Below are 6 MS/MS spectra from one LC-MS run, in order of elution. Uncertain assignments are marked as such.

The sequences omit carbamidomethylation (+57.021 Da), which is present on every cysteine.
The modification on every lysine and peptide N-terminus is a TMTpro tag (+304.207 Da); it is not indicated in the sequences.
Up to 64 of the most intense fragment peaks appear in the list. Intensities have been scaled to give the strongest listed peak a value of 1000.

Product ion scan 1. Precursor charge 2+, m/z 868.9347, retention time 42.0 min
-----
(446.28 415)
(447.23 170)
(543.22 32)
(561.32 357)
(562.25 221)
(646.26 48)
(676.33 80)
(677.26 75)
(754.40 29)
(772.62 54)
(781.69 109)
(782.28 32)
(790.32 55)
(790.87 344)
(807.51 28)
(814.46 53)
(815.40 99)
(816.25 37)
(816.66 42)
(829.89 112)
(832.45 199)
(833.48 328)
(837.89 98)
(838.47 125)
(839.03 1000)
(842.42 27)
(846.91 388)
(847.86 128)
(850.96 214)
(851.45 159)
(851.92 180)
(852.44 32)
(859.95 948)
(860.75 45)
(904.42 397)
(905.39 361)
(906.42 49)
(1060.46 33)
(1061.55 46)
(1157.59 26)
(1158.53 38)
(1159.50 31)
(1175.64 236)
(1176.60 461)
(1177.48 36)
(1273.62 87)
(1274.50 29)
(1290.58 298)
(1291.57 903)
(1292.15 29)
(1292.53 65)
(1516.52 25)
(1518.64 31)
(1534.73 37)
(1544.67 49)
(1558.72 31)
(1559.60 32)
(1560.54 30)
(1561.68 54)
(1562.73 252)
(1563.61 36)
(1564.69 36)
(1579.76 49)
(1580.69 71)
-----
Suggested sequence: GYTYDRDDVTAR picked at isotope +1
Assignment confidence: fairly high
PTMs: only the fixed ones
Observed mass: 1735.855 Da (M+1 peak)
Peak assignments:
446.28 → y4
447.23 → y4 13C
543.22 → y5-H2O
561.32 → y5
676.33 → y6
781.69 → b11++
814.46 → y7-H2O
815.40 → y7-NH3
816.25 → y7-NH3 13C
832.45 → y7
904.42 → b5
1060.46 → b6
1157.59 → b7-H2O
1158.53 → b7-NH3
1159.50 → b7-NH3 13C
1175.64 → b7
1273.62 → b8-NH3
1274.50 → b8-NH3 13C
1290.58 → b8
1544.67 → b11-NH3
1561.68 → b11

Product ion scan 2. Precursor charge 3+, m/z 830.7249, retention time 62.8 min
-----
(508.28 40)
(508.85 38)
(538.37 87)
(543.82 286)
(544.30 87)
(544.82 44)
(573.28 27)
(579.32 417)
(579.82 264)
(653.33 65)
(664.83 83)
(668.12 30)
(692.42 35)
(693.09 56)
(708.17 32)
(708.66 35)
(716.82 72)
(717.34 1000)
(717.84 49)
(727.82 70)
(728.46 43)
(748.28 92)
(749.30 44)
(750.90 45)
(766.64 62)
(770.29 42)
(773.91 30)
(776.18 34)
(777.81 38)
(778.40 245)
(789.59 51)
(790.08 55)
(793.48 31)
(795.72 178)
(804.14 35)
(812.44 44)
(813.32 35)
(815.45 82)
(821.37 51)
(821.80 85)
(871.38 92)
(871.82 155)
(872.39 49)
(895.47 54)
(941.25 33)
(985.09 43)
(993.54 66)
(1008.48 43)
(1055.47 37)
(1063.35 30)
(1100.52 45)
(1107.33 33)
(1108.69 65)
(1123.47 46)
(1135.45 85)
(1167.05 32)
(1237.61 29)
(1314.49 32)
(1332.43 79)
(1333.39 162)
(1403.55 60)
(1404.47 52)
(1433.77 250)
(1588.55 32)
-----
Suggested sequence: ARLDAALAAPEADGDPEDDADS picked at isotope +1
Assignment confidence: fairly high
PTMs: only the fixed ones
Observed mass: 2489.153 Da (M+1 peak)
Peak assignments:
543.82 → b8++
579.32 → b9++
692.42 → b11++
748.28 → y7
749.30 → y7 13C
871.82 → b15++
1135.45 → b20++
1332.43 → y13
1403.55 → y14
1404.47 → y14 13C

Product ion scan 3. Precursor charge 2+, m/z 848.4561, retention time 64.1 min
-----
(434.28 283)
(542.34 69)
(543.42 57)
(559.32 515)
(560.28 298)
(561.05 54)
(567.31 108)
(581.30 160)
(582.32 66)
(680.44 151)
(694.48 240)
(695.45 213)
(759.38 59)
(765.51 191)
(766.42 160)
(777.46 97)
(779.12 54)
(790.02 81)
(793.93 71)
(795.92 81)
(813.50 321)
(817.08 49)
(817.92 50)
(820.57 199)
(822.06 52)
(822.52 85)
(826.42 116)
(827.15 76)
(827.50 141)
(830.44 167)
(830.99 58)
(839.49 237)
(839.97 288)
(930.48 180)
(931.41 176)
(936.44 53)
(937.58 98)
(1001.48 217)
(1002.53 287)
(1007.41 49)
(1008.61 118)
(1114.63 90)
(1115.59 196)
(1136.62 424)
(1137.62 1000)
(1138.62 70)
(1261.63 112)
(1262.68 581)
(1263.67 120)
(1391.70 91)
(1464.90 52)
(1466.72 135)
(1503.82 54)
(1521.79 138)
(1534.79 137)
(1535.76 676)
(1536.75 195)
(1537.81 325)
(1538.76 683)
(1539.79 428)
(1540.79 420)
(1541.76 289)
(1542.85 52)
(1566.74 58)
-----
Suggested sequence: EFLAGNAEPTSVR picked at isotope +1
Assignment confidence: fairly high
PTMs: only the fixed ones
Observed mass: 1694.898 Da (M+1 peak)
Peak assignments:
434.28 → b1
542.34 → y5-NH3
559.32 → y5
581.30 → b2
582.32 → b2 13C
694.48 → b3
759.38 → y7
765.51 → b4
822.52 → b5
930.48 → y9
936.44 → b6
1001.48 → y10
1114.63 → y11
1136.62 → b8
1261.63 → y12
1503.82 → b12-NH3

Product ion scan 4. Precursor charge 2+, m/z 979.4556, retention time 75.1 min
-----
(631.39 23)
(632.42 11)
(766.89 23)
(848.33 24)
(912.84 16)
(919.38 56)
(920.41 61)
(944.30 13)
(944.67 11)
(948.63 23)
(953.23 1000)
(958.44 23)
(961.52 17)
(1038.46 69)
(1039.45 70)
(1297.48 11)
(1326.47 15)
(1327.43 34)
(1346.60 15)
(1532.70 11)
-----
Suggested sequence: NLVCSCPPLDAYED picked at isotope +1
Assignment confidence: low
Close rivals: N(deam)LVCSCPPLDAYED, very low
Observed mass: 1956.897 Da (M+1 peak)
Peak assignments (top candidate):
631.39 → b3
632.42 → b3 13C
919.38 → y8
1038.46 → b6
1327.43 → b9-H2O

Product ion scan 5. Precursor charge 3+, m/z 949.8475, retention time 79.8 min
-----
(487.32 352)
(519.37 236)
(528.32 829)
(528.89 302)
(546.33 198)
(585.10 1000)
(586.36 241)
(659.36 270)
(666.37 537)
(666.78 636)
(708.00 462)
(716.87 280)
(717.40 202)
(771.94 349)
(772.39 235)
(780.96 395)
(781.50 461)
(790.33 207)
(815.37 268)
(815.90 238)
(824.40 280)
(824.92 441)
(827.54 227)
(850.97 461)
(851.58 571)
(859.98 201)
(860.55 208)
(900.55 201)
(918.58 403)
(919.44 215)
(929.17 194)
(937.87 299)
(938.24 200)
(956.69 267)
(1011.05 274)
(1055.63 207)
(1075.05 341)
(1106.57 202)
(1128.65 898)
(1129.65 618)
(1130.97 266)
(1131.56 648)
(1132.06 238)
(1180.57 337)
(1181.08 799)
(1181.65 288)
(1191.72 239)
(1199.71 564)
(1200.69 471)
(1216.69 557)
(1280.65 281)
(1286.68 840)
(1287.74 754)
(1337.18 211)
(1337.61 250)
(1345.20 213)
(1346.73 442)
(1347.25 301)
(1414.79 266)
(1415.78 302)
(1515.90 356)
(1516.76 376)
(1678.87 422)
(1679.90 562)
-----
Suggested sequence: GLAITGTHLYTQ(deam)SAGDEQLVAQLR
Assignment confidence: fairly high
PTMs: deamidation on Q12
Precursor mass error: +3.8 ppm
Observed mass: 2846.521 Da
Peak assignments:
487.32 → y4
528.32 → b8++ or b3-H2O
546.33 → b3
585.10 → b9++
586.36 → y5
659.36 → b4
666.37 → b10++
716.87 → b11++
772.39 → b12-H2O++
781.50 → b12++
815.90 → b13-H2O++
824.92 → b13++
827.54 → y7
860.55 → b14++
900.55 → b7-H2O
918.58 → b7
919.44 → b7 13C
956.69 → y8 or y17-H2O++
1011.05 → b17++
1055.63 → b8
1075.05 → b18++
1128.65 → y10
1129.65 → y10 13C
1131.56 → b19++
1181.08 → b20++
1199.71 → y11
1200.69 → y11 13C
1216.69 → b21++
1280.65 → b22++
1286.68 → y12
1287.74 → y12 13C
1337.61 → b23++
1414.79 → b11-H2O
1415.78 → y13
1516.76 → y14
1679.90 → y15

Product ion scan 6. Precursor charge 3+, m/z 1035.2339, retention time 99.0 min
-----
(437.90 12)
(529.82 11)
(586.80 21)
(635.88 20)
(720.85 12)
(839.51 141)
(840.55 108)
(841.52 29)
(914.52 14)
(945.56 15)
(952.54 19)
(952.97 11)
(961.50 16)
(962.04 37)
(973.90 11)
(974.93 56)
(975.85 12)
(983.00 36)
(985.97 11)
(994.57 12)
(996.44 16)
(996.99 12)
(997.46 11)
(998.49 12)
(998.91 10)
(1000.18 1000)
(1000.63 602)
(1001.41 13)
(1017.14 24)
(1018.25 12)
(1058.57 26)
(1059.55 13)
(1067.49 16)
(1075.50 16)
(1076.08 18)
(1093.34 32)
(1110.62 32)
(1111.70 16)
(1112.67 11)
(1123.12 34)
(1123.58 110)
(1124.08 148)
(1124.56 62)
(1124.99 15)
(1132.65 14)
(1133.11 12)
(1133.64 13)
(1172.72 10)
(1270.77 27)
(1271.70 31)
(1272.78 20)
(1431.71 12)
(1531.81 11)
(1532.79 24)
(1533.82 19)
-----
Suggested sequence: AAIDGAAAILVCTPEYAGTLPGSFK picked at isotope +2
Assignment confidence: fairly high
PTMs: only the fixed ones
Observed mass: 3102.680 Da (M+2 peak)
Peak assignments:
839.51 → y5
1058.57 → b9
1059.55 → b9 13C
1110.62 → y8
1111.70 → y8 13C
1123.12 → b20-H2O++
1124.08 → b20-NH3++
1270.77 → b11
1271.70 → y22++
1531.81 → b13

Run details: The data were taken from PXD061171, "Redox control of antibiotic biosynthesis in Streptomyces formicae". The biological material was derived from Streptomyces formicae. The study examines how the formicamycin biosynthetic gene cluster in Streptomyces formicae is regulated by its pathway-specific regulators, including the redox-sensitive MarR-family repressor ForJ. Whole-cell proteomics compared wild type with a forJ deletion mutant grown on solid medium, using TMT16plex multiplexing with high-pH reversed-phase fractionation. Experimental condition: material: whole-cell biomass; medium: SFM agar; time: 5 days growth. The peptides result from digestion with trypsin. How were the spectra acquired? On Orbitrap Eclipse, using CID. Fragment masses are of low resolution, good to about 0.5 m/z.